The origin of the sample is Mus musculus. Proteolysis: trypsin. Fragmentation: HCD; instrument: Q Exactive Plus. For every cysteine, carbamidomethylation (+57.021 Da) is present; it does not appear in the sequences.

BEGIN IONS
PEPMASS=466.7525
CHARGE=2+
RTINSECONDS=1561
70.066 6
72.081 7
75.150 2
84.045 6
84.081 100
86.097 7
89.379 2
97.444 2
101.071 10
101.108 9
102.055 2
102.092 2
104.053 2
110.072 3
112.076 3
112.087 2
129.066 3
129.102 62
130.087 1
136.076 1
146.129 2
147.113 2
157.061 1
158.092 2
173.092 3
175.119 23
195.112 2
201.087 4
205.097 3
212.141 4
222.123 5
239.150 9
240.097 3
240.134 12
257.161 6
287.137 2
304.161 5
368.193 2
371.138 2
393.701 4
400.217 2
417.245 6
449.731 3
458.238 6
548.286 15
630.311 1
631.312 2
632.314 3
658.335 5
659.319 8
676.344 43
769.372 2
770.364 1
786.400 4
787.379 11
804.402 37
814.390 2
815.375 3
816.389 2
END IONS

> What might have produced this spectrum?
KQQMLER, 0.99

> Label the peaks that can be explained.
84.081 is Imm-K-NH3, 676.344 is y5, 804.402 is y6, 175.119 is y1, 548.286 is y4, 240.134 is b2-NH3, 787.379 is y6-NH3, 101.071 is Imm-Q, 239.150 is b2-H2O, 101.108 is a1, 659.319 is y5-NH3, 86.097 is Imm-L/I, 84.045 is Imm-E-H2O, 417.245 is y3, 458.238 is precursor-NH3(2+), 257.161 is b2, 304.161 is y2, 658.335 is y5-H2O, 393.701 is y6-H2O(2+), 102.055 is Imm-E, 158.092 is y1-NH3, 287.137 is y2-NH3, 400.217 is y3-NH3, 368.193 is b3-NH3, 112.087 is Imm-R-NH3, 104.053 is Imm-M

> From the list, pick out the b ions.
b2.